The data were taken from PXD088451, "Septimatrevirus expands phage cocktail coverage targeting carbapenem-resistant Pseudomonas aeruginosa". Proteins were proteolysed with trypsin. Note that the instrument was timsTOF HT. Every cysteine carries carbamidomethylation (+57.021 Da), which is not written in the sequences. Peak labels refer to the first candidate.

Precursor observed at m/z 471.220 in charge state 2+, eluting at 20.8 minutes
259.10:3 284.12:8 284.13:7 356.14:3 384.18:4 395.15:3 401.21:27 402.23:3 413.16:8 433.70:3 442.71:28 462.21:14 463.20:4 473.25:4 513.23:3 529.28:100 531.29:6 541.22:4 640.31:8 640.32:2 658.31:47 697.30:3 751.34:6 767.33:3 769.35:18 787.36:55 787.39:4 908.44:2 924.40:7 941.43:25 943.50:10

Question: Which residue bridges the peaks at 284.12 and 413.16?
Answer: Observed 129.04, residue mass 129.04, matched to glutamate (E).

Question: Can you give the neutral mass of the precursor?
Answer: Evaluating 2 × (m/z − 1.00728) gives 940.425 Da.

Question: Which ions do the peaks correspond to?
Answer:
529.28  y5
787.36  y7
658.31  y6
442.71  y8 2+
401.21  y3
941.43  parent
769.35  y7-H2O
462.21  parent-H2O 2+
413.16  b4
640.31  y6-H2O
284.12  b3
541.22  b6
384.18  y3-NH3
767.33  b8
433.70  y8-H2O 2+
513.23  a6

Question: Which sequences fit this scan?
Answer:
1. GPEEGAPER, 99%

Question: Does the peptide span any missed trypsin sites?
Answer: The peptide contains none.

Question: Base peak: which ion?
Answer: That peak, m/z 529.28, is y5: the last 5 residues (GAPER), charge 1+.

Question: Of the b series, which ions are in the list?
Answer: b3, b4, b6 and b8.